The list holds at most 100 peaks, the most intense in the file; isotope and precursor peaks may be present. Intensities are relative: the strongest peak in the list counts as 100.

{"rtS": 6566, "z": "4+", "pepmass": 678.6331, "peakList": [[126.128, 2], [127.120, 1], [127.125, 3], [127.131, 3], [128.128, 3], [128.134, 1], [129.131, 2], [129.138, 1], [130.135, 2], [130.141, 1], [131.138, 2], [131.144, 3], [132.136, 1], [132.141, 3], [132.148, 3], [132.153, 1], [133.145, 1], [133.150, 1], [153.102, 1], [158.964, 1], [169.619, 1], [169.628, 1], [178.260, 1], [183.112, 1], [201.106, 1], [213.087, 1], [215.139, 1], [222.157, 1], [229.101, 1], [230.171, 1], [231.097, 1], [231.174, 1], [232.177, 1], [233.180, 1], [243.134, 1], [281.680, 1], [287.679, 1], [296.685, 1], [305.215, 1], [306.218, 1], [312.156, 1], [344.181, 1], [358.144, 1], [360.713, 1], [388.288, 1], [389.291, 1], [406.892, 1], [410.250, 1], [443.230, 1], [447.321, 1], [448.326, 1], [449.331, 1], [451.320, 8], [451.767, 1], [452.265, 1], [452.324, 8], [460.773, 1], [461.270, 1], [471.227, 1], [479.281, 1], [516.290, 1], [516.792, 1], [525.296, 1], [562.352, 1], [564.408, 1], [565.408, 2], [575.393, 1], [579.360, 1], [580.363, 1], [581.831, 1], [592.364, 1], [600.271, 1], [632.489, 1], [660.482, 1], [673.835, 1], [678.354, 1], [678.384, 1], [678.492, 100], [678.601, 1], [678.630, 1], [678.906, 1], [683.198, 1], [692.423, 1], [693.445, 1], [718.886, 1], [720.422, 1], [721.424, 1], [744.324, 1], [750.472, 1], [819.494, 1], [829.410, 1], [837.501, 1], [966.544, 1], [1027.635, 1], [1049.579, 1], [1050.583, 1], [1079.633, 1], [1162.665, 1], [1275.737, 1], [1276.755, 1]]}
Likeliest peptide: (+304.21)-SSLQVTELLPMEIESGLEK(+304.21)
Chance of being right: 0.99
PTMs: a TMTpro tag on the N-terminus and a TMTpro tag on K19 | Elemental formula: C107[13C]14H205N23[15N]4O39S | Precursor mass error: +2.7 ppm | Matched intensity: 28% | Bond coverage: 14 of 18 | Observed mass: 2710.503 Da | Order taken from the database: S1-S2, T6-E7, P10-E12
Peak labels: reporter (126.128), reporter (127.120), reporter (127.125), reporter (127.131), reporter (128.128), reporter (128.134), reporter (129.131), reporter (129.138), reporter (130.135), reporter (130.141), reporter (131.138), reporter (131.144), reporter (132.136), reporter (132.141), reporter (132.148), reporter (132.153), reporter (133.145), reporter (133.150), internal-PM-CO (201.106), internal-TE-H2O (213.087), internal-EL-CO (215.139), internal-PM (229.101), internal-TE (231.097), internal-EL (243.134), y2-H2O++ (281.680), whole tag (305.215), whole tag M+1 (306.218), internal-TEL (344.181), internal-PME (358.144), y5-H2O++ (410.250), y1 (451.320), b2-H2O (461.270), internal-LPME (471.227), b2 (479.281), y2-H2O (562.352), y2 (580.363), b3 (592.364), internal-PMEIE (600.271), p++++ (678.630), a4 (692.423), y3 (693.445), y10++ (718.886), b4 (720.422), b4 M+1 (721.424), y4 (750.472), b5 (819.494), y5 (837.501), y6 (966.544), b7 (1049.579), b7 M+1 (1050.583), y7 (1079.633), b8 (1162.665)

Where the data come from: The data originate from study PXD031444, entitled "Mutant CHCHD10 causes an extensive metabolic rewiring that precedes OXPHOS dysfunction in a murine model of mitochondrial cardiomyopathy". Sample from Mus musculus. Sample details: material: heart. Protein digestion was performed with trypsin. Recorded with HCD fragmentation (instrument: Orbitrap Fusion Lumos).